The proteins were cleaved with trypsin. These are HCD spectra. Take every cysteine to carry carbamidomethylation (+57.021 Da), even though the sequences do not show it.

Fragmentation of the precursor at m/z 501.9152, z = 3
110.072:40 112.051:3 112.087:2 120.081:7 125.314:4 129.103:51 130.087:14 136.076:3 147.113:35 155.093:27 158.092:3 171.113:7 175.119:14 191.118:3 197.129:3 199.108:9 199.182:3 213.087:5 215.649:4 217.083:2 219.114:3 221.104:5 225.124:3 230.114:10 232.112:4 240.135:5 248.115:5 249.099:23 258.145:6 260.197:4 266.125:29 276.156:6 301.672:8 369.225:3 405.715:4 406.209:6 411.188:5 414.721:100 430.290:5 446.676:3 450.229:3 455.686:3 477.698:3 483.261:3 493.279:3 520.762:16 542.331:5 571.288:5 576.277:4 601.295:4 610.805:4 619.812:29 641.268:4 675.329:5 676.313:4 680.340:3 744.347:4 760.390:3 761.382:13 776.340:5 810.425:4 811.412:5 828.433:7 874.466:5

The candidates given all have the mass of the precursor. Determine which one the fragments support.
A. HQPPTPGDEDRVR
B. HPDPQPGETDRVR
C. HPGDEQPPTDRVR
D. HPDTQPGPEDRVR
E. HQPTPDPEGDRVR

Candidate E: HQPTPDPEGDRVR. Matched b and y ion counts: 6 for A, 3 for B, 3 for C, 6 for D and 11 for E.

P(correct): 99%
Labelled peaks: 414.721 -> y7^2+, 110.072 -> Imm-H, 619.812 -> y11^2+, 266.125 -> b2, 249.099 -> b2-17, 520.762 -> y9^2+, 175.119 -> y1, 199.108 -> int PT, 301.672 -> y5^2+, 828.433 -> y7, 171.113 -> int PT-28, 406.209 -> y7-17^2+, 248.115 -> b2-18, 411.188 -> int PTPD, 430.290 -> y3, 571.288 -> y10^2+, 213.087 -> int PD, 675.329 -> y12-17^2+, 811.412 -> y7-17, 610.805 -> y11-18^2+, 676.313 -> b6, 215.649 -> y3^2+, 405.715 -> y7-18^2+, 810.425 -> y7-18, 158.092 -> y1-17, 112.087 -> Imm-R-17